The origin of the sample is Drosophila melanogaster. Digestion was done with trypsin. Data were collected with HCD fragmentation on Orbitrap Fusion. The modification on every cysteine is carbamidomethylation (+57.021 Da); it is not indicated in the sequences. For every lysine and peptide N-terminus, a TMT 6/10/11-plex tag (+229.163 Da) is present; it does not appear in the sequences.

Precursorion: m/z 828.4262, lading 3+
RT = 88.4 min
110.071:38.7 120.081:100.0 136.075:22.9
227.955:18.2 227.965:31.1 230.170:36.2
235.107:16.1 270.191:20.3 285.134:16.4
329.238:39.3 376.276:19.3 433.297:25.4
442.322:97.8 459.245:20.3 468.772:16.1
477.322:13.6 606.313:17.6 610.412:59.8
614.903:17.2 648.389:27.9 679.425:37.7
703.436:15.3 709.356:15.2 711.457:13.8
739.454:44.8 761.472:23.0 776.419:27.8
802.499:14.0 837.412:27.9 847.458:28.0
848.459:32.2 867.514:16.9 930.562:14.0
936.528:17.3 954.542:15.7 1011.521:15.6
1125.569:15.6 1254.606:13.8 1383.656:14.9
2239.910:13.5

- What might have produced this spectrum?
  1. VIPAEQSFEENYAGIFHFR (0.99)

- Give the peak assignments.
  120.08: F immonium
442.32: b2
610.41: b4
739.45: b5
329.24: b1
110.07: H immonium
230.17: cleaved tag
847.46: y7
776.42: y6
136.08: Y immonium
459.25: y3
606.31: y4
936.53: b7-H2O
867.51: b6
285.13: internal-FH
235.11: internal-SF
954.54: b7
711.46: a5

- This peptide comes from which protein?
  Calpain-A (CalpA, Q11002), residues 162 to 180.

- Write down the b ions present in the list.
  b1, b2, b4, b5, b6 and b7.

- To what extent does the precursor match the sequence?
  From the calculated m/z, 828.4234, an error of +3.4 ppm follows.

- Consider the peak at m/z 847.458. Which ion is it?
  m/z 847.458: y7, the last 7 residues (AGIFHFR), charge 1+.